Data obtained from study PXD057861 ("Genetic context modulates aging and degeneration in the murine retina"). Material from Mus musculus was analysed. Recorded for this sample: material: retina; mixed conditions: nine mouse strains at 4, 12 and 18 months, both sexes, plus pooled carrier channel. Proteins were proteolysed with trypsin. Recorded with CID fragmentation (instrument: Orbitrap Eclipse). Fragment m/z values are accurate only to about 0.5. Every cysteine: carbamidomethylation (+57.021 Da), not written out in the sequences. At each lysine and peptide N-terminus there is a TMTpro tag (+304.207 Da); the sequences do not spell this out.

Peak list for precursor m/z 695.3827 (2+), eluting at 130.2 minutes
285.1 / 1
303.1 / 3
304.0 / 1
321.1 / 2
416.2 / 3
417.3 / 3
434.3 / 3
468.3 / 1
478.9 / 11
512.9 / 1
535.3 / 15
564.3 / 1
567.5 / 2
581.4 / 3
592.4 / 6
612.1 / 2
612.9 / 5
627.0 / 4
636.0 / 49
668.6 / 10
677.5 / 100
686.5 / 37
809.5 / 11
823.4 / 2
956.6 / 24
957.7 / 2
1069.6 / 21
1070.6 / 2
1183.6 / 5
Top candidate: YVELFLNST
P(correct): 0.99
Alternatives: none close
Intensity explained: 69%
Bond coverage: 5 of 8
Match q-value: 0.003
Termini: one end was not made by the enzyme
Order taken from the database: V2-L4, S8-T9
Fragment ions: 321.1 = y3 | 434.3 = y4 | 581.4 = y5 | 468.3 = b1 | 809.5 = b4 | 956.6 = b5 | 1069.6 = b6 | 1183.6 = b7 | 303.1 = y3-H2O | 416.2 = y4-H2O | 417.3 = y4-NH3 | 677.5 = y6-NH3 | 668.6 = a3 | 686.5 = precursor-H2O^2+ | 957.7 = b5 M+1 | 1070.6 = b6 M+1